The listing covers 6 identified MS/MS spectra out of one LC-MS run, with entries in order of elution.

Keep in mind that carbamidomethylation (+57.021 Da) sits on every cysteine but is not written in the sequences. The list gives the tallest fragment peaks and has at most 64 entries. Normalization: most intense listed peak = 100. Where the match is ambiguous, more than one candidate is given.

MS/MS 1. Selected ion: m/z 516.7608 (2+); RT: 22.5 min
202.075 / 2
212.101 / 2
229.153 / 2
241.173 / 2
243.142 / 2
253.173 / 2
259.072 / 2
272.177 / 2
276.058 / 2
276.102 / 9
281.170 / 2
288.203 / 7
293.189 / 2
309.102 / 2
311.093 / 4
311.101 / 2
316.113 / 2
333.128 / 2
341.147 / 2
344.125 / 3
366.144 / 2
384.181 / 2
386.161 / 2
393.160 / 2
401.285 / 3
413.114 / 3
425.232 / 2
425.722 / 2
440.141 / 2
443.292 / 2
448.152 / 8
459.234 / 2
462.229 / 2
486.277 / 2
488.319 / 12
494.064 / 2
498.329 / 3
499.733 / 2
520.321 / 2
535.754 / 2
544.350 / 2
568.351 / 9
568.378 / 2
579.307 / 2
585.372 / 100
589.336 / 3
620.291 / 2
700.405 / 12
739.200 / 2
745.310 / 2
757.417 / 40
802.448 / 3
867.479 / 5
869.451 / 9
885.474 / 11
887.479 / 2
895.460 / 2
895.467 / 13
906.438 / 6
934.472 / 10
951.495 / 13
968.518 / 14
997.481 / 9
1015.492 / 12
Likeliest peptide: M[Oxidation]QGDPSIIR [0.99]
Bond coverage: 7 of 8
Species: Caulobacter vibrioides
Order not shown by the fragments: I8-R9
Marked peaks: 288.203 is y2, 401.285 is y3, 488.319 is y4, 585.372 is y5, 293.189 is y5++, 700.405 is y6, 757.417 is y7, 885.474 is y8, 276.102 is b2, 333.128 is b3, 448.152 is b4, 745.310 is b7, 568.351 is y5-NH3, 867.479 is y8-H2O, 212.101 is b2-CH4SO, 259.072 is b2-NH3

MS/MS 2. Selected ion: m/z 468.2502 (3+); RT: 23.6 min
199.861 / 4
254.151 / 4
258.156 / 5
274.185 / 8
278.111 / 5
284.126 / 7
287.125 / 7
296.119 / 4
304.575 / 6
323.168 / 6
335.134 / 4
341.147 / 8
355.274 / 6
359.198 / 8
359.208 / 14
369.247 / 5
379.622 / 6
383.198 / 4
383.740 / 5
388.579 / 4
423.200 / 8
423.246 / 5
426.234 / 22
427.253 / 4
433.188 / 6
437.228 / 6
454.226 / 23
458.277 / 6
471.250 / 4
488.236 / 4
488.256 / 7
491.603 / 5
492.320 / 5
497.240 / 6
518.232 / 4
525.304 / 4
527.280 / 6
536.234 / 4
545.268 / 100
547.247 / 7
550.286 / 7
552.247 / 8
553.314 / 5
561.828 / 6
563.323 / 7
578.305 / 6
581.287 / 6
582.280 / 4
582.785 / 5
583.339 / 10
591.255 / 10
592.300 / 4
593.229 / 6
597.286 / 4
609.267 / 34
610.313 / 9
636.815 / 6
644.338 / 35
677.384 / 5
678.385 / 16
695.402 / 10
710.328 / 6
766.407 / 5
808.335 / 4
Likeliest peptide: LKPGEGLVGETM[Oxidation]R [0.99]
Bond coverage: 6 of 12
Species: Caulobacter vibrioides
Order not shown by the fragments: L1-K2, P3-E5, G6-L7, T11-R13
Marked peaks: 423.200 is y3, 552.247 is y4, 609.267 is y5, 581.287 is y11++, 525.304 is b5, 695.402 is b7, 258.156 is y2-CH4SO, 545.268 is y5-CH4SO, 591.255 is y5-H2O, 644.338 is y6-CH4SO, 636.815 is y12-NH3++, 254.151 is b5-H2O++, 678.385 is b7-NH3

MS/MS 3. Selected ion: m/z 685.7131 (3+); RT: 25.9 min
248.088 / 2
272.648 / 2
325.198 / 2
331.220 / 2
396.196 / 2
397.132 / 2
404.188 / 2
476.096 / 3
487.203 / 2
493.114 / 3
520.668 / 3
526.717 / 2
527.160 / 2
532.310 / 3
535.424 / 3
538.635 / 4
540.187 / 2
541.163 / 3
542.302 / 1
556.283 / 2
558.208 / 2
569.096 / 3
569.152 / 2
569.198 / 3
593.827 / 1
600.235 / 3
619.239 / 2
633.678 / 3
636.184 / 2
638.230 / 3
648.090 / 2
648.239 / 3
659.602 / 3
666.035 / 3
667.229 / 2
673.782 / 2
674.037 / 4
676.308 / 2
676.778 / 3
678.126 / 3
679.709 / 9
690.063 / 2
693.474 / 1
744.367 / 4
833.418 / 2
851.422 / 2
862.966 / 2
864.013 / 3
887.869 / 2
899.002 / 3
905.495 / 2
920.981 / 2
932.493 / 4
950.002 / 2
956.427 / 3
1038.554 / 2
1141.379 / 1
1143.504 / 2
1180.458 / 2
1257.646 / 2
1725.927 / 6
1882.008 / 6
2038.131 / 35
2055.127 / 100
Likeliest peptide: RVGGATYQVPVEVRPDRR [0.90]
Bond coverage: 6 of 17
Species: Caulobacter vibrioides
Order not shown by the fragments: V2-T6, Y7-Q8, P10-E12, V13-D16
Marked peaks: 331.220 is y2, 950.002 is y17++, 633.678 is y17+++, 542.302 is b6, 833.418 is b8, 932.493 is b9, 1257.646 is b12, 862.966 is b16++, 1725.927 is y15-NH3, 1882.008 is y17-NH3, 679.709 is parent-H2O+++

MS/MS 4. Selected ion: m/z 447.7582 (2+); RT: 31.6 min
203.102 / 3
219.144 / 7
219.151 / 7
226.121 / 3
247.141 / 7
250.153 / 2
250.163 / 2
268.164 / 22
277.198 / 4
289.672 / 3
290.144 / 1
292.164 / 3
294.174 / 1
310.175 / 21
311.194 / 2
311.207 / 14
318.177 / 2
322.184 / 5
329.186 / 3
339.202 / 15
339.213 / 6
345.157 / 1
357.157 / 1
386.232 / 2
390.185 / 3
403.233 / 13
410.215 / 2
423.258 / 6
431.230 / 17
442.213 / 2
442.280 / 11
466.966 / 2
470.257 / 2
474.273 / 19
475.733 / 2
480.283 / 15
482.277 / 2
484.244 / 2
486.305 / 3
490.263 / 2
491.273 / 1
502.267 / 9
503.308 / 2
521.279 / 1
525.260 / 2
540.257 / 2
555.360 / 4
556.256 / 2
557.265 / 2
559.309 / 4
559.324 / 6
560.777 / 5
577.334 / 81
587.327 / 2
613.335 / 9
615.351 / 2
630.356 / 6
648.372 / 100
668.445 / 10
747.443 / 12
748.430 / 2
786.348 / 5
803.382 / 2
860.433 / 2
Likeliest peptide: FVAPGLYK [0.99]
Bond coverage: 6 of 7
Species: Caulobacter vibrioides
Order not shown by the fragments: Y7-K8
Marked peaks: 310.175 is y2, 423.258 is y3, 480.283 is y4, 577.334 is y5, 648.372 is y6, 747.443 is y7, 247.141 is b2, 318.177 is b3, 292.164 is y2-H2O, 219.151 is a2, 268.164 is int(VAP), 339.202 is int(APGL), 431.230 is int(PGLY)

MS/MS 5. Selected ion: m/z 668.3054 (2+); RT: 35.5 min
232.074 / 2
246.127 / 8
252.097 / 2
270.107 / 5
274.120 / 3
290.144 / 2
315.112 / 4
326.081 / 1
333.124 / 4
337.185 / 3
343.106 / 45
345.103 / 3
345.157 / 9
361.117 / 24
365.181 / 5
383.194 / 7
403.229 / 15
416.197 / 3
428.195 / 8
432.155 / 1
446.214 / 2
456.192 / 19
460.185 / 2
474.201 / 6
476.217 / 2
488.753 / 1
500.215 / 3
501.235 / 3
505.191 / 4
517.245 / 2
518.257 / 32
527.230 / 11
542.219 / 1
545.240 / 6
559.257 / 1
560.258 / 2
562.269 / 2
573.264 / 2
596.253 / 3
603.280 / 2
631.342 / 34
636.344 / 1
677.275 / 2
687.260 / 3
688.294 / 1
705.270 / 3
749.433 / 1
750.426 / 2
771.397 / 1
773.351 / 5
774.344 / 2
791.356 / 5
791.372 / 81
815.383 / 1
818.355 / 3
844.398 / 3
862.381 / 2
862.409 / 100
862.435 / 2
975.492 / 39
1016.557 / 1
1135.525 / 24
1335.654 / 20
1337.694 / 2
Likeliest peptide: EACLACLDLDR [0.99]
Bond coverage: 8 of 10
Species: Caulobacter vibrioides
Order not shown by the fragments: E1-A2, D10-R11
Marked peaks: 290.144 is y2, 403.229 is y3, 518.257 is y4, 631.342 is y5, 791.372 is y6, 862.409 is y7, 975.492 is y8, 1135.525 is y9, 361.117 is b3, 474.201 is b4, 545.240 is b5, 705.270 is b6, 818.355 is b7, 501.235 is y4-NH3, 774.344 is y6-NH3, 844.398 is y7-H2O, 559.257 is y9-H2O++, 343.106 is b3-H2O, 456.192 is b4-H2O, 527.230 is b5-H2O, 687.260 is b6-H2O, 333.124 is a3, 517.245 is a5, 677.275 is a6, 232.074 is int(AC), 246.127 is int(CL-CO), 274.120 is int(CL), 345.157 is int(ACL), 416.197 is int(ACLA), 460.185 is int(ACLD), 505.191 is int(CLAC)

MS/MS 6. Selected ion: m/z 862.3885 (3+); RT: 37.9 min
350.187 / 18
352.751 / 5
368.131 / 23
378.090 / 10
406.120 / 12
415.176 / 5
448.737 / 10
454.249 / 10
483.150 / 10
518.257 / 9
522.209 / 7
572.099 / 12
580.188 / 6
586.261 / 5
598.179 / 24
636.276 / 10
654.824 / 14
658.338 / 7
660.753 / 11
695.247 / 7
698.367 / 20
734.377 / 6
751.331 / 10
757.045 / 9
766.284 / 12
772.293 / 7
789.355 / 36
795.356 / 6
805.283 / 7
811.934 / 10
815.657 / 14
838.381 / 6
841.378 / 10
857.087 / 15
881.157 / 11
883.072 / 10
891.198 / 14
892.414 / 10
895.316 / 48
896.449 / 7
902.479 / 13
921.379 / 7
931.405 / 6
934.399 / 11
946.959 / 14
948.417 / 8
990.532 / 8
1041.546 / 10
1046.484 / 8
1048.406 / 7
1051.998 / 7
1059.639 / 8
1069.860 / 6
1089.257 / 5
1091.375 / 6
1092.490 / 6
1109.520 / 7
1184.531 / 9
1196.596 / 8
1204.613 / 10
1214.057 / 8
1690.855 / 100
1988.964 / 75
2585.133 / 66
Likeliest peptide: GYM[Oxidation]DDPAEPPTPDTWPTPFHAAR [0.90]
Bond coverage: 9 of 22
Species: Caulobacter vibrioides
Order not shown by the fragments: G1-M3, P9-W15, P16-T17, P18-F19, H20-R23
Marked peaks: 454.249 is y4, 698.367 is y6, 448.737 is y8++, 1690.855 is y15, 1051.998 is y19++, 1109.520 is y20++, 368.131 is b3, 483.150 is b4, 598.179 is b5, 695.247 is b6, 766.284 is b7, 895.316 is b8, 2585.133 is parent

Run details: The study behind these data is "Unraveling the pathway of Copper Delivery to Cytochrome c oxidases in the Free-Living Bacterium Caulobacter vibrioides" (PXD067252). This sample is of Caulobacter vibrioides NA1000 origin. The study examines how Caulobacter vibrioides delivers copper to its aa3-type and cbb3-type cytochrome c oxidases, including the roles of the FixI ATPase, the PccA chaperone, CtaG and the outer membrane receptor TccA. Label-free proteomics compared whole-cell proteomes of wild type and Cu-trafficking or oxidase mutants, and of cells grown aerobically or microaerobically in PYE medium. Protease: trypsin. Run on timsTOF Pro.